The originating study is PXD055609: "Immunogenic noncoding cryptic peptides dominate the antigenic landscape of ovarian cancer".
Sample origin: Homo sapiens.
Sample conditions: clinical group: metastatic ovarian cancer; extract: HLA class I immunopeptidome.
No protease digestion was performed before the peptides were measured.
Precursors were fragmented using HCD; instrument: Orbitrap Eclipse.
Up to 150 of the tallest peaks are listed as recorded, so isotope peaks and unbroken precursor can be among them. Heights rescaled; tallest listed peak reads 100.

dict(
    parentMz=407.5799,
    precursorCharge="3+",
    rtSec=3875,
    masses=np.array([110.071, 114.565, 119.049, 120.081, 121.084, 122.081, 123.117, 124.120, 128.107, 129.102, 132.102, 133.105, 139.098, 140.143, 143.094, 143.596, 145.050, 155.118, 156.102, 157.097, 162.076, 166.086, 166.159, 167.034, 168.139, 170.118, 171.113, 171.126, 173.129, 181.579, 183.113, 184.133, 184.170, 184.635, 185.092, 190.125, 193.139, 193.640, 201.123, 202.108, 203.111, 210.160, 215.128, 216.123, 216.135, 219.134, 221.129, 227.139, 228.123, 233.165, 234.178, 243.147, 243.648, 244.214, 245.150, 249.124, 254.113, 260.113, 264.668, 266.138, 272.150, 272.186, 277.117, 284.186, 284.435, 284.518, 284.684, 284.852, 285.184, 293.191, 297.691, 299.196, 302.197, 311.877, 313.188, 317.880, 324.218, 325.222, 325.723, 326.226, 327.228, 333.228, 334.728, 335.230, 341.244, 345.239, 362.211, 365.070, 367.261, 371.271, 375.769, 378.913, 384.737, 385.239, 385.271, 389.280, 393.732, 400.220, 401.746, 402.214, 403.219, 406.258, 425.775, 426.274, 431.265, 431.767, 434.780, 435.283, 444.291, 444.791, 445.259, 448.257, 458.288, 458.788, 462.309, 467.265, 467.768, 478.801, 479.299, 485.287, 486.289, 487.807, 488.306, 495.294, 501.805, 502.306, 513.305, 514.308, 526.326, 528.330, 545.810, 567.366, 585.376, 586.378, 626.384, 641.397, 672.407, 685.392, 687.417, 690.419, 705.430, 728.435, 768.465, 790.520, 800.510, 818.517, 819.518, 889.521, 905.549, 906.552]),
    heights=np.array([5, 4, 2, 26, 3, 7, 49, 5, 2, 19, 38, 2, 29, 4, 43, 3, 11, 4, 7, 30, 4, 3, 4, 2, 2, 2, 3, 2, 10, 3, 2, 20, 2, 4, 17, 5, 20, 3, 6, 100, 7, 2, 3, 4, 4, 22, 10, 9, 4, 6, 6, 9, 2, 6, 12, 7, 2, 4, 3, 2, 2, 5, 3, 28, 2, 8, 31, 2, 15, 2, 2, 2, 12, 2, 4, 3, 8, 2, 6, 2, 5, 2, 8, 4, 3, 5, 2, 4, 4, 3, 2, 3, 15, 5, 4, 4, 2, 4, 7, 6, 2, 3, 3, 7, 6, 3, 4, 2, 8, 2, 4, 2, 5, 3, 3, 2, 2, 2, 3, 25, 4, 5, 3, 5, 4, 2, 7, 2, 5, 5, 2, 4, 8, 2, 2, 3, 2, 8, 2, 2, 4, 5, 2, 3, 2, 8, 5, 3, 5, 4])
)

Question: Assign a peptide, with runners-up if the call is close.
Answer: SPSKIKTFLSL
Chance of being right: 99%
Could also be: none

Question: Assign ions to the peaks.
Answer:
mz,ion
132.102,y1
219.134,y2
185.092,b2
400.220,b4
513.305,b5
641.397,b6
889.521,b8
445.259,b8^2
501.805,b9^2
201.123,y2-H2O
690.419,y6-H2O
254.113,b3-H2O
495.294,b5-H2O
157.097,a2
120.081,imm. F
121.084,imm. F M+1
133.105,y1 M+1
502.306,b9^2 M+1
514.308,b5 M+1

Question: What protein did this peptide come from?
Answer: Dol-P-Glc:Glc(2)Man(9)GlcNAc(2)-PP-Dol alpha-1,2-glucosyltransferase (ALG10, Q5BKT4), residues 308 to 318; it is shared, with other genes numbering 1.